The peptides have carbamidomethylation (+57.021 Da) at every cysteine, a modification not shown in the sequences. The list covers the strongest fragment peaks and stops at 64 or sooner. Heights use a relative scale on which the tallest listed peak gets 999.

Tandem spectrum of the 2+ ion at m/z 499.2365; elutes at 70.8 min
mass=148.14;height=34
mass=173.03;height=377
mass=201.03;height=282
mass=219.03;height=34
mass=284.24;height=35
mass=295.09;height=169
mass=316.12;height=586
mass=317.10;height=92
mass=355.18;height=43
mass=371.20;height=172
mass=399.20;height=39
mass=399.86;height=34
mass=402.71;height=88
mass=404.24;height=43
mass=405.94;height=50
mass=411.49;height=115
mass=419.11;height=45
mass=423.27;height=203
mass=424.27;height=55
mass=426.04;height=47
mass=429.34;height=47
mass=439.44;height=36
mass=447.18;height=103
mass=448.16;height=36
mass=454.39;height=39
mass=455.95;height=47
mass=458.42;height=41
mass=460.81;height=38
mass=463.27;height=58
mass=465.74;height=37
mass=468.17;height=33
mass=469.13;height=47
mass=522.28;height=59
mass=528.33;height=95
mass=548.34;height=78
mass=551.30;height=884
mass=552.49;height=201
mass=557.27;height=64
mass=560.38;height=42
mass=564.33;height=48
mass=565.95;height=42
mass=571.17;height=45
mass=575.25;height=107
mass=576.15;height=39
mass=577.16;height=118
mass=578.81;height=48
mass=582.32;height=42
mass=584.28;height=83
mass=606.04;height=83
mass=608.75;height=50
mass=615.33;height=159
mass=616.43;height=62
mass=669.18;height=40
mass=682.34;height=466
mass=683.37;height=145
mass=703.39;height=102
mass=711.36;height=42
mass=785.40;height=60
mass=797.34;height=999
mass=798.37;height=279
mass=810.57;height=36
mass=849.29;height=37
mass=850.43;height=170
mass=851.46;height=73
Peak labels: 148.14 [y1 +E], 295.09 [y2 +F], 423.27 [y3 +K], 551.30 [y5 +GA], 682.34 [y6 +M], 797.34 [y7 +D], 399.20 [y7²⁺], 201.03 [b2 +SL], 316.12 [b3 +D], 447.18 [b4 +M], 575.25 [b6 +GA], 703.39 [b7 +K], 850.43 [b8 +F], 557.27 [b6-H2O], 173.03 [a2], 424.27 [y3 13C], 448.16 [b4 13C], 552.49 [y5 13C], 576.15 [b6 13C], 683.37 [y6 13C], 798.37 [y7 13C], 851.46 [b8 13C]
Peptide matches:
* SLDMGAKFE: high
Mods: none; Error: -0.2 ppm; Intensity explained: 68%; Protein: Fatty acid synthase subunit beta (fas1, Q9UUG0); Residues: 528-536; Organism: Schizosaccharomyces pombe; Neutral mass: 996.458 Da

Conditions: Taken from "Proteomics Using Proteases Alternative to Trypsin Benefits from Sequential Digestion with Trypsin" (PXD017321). Organism of origin: Schizosaccharomyces pombe OY26. Conditions of this sample: strain: oy26; material: whole cell lysate; extract: in-gel digest with GluC. Proteolytic enzyme: Glu-C. Fragmentation by CID; spectra measured on LTQ Orbitrap Elite. Low-resolution MS/MS; allow 0.5 m/z on fragment masses.